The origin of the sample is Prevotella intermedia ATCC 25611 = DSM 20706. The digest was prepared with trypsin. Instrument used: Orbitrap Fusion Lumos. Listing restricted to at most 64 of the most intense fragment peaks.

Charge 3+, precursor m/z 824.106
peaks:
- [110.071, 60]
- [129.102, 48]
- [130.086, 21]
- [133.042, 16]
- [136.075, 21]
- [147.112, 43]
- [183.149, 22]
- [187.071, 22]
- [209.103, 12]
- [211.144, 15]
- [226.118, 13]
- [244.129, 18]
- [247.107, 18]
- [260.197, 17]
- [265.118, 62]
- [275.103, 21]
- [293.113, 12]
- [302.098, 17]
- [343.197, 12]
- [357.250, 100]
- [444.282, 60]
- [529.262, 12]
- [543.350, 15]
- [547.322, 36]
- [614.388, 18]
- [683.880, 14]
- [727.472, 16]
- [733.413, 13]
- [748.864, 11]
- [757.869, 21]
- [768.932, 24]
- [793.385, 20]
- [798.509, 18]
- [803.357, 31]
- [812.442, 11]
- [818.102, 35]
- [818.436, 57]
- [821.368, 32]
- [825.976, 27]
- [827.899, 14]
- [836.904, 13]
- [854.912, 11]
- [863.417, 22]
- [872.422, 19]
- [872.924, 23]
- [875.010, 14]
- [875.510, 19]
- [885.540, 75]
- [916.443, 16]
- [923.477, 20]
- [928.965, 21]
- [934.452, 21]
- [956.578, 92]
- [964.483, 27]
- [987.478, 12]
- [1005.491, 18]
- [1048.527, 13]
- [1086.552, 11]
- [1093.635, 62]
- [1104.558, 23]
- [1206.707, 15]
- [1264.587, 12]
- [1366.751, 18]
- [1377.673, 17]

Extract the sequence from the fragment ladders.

The precursor at m/z 824.106, charge 3+, has a neutral mass of 2469.296 Da.

y series, read from the C-terminus, starting from water plus a proton (19.018):
y1 147.112: +128.094 = K
y2 260.197: +113.085 = L/I
y3 357.250: +97.053 = P
y4 444.282: +87.032 = S
y5 543.350: +99.068 = V
y6 614.388: +71.038 = A
y7 727.472: +113.084 = L/I
y8 798.509: +71.037 = A
y9 885.540: +87.031 = S
y10 956.578: +71.038 = A
y11 1093.635: +137.057 = H
y13 1366.751: +273.116 = maybe C(+57.02) + L/I, or S + W; order not shown
Delta mass, final y ion to intact peptide (MH+): 1103.55 = a gap of unknown composition

b series | from N-terminus | start H+ (1.007):
b2 293.113: +292.106 = maybe E + Y; order not shown
b? 821.368: +528.255 = a gap of unknown composition
b? 934.452: +113.084 = L/I
b? 1005.491: +71.039 = A
b? 1104.558: +99.067 = V
b? 1264.587: +160.029 = C(+57.02)
b? 1377.673: +113.086 = L/I

So far the sequence reads (292.106 Da)(528.255 Da)LAVC(+57.02)LHASALAVSPLK, with masses in place of the unread parts. L is written for L/I.

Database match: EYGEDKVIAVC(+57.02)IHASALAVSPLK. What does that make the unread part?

Gap 292.106 -> EY (292.106)
Gap 528.255 -> GEDKV (528.254)
Calculated mass 2469.294 Da; observed 2469.296 Da.

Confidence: 99%
Ions assigned:
- immonium H, 110.07
- y_1-H2O, 129.10
- y_1-NH3, 130.09
- immonium C(cam), 133.04
- immonium Y, 136.08
- y_1, 147.11
- int PL-CO, 183.15
- int GE, 187.07
- int HA, 209.10
- int PL, 211.14
- int DK, 244.13
- y_2, 260.20
- a_2, 265.12
- b_2-H2O, 275.10
- b_2, 293.11
- int GED, 302.10
- int DKV, 343.20
- y_3, 357.25
- y_4, 444.28
- y_5, 543.35
- y_11++, 547.32
- y_6, 614.39
- y_13++, 683.88
- y_7, 727.47
- y_14++, 733.41
- b_13-H2O++, 748.86
- b_13++, 757.87
- y_15++, 768.93
- b_14++, 793.39
- y_8, 798.51
- b_7-H2O, 803.36
- prec-H2O+++, 818.10
- prec-NH3+++, 818.44
- b_7, 821.37
- b_15-H2O++, 827.90
- b_15++, 836.90
- b_16-H2O++, 863.42
- b_16++, 872.42
- b_16++ isotope, 872.92
- y_17++, 875.01
- y_17++ isotope, 875.51
- y_9, 885.54
- b_8-H2O, 916.44
- b_17++, 928.97
- b_8, 934.45
- y_10, 956.58
- b_18++, 964.48
- b_9-H2O, 987.48
- b_9, 1005.49
- b_20-H2O++, 1048.53
- b_10-H2O, 1086.55
- y_11, 1093.64
- b_10, 1104.56
- b_11, 1264.59
- y_13, 1366.75
- b_12, 1377.67